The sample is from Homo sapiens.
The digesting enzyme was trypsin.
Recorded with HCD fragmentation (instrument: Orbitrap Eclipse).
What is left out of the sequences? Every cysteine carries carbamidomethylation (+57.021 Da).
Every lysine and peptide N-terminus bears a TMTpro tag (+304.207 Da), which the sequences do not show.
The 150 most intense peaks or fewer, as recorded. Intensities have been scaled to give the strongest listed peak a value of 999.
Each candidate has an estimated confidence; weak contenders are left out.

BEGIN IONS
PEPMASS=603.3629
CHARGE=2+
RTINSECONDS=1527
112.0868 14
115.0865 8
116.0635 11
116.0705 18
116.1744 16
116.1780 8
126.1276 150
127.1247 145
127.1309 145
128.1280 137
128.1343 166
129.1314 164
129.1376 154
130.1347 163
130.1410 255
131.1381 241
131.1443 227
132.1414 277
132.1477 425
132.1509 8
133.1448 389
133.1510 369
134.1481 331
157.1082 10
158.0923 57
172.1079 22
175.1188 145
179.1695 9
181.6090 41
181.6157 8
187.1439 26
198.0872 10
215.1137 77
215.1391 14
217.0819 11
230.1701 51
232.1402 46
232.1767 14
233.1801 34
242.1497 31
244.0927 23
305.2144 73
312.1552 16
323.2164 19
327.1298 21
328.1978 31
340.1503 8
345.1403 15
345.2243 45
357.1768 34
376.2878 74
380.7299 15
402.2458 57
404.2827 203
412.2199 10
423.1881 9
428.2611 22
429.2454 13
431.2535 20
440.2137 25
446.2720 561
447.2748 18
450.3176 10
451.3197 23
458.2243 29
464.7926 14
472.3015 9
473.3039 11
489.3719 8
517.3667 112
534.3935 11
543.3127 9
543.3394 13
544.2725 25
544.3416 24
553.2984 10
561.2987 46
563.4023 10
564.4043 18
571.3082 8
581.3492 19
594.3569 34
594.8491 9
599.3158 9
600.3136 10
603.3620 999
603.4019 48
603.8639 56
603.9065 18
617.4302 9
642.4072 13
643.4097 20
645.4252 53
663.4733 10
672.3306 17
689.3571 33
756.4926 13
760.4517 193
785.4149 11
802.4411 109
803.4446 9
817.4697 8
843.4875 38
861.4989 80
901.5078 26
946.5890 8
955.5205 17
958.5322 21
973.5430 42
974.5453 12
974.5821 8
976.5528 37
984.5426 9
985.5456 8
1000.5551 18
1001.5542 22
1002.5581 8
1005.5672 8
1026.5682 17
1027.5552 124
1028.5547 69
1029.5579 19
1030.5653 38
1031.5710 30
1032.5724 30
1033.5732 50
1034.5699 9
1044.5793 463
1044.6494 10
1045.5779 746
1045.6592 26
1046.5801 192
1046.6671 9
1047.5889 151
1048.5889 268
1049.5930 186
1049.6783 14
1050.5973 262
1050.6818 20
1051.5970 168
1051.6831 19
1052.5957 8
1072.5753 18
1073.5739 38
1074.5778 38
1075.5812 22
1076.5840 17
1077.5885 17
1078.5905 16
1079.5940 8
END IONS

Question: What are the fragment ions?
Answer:
- 175.1188: y1+
- 232.1402: y2+
- 345.2243: y3+
- 446.2720: y4+
- 561.2987: y5+
- 689.3571: y6+
- 802.4411: y7+
- 404.2827: b1+
- 517.3667: b2+
- 645.4252: b3+
- 760.4517: b4+
- 861.4989: b5+
- 974.5821: b6+
- 157.1082: y1-H2O+
- 158.0923: y1-NH3+
- 215.1137: y2-NH3+
- 328.1978: y3-NH3+
- 428.2611: y4-H2O+
- 429.2454: y4-NH3+
- 544.2725: y5-NH3+
- 672.3306: y6-NH3+
- 785.4149: y7-NH3+
- 843.4875: b5-H2O+
- 376.2878: a1+
- 489.3719: a2+
- 617.4302: a3+
- 946.5890: a6+
- 594.3569: parent-H2O++
- 594.8491: parent-NH3++
- 603.3620: parent++
- 327.1298: internal QDT-H2O
- 345.1403: internal QDT
- 357.1768: internal LQD
- 458.2243: internal LQDT
- 112.0868: imm. R-NH3
- 305.2144: whole tag
- 126.1276: tag reporter
- 127.1247: tag reporter
- 127.1309: tag reporter
- 128.1280: tag reporter
- 128.1343: tag reporter
- 129.1314: tag reporter
- 129.1376: tag reporter
- 130.1347: tag reporter
- 130.1410: tag reporter
- 131.1381: tag reporter
- 131.1443: tag reporter
- 132.1414: tag reporter
- 132.1477: tag reporter
- 132.1509: tag reporter
- 133.1448: tag reporter
- 133.1510: tag reporter
- 134.1481: tag reporter
- 447.2748: y4+ iso1
- 603.8639: parent++ iso1
- 803.4446: y7+ iso1

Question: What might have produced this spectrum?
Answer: VLQDTLGR
Match probability: 99%
Could also be: none

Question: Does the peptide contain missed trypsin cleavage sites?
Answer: Missed sites: 0.

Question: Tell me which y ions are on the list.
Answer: y1, y2, y3, y4, y5, y6 and y7.

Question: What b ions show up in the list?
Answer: b1, b2, b3, b4, b5 and b6.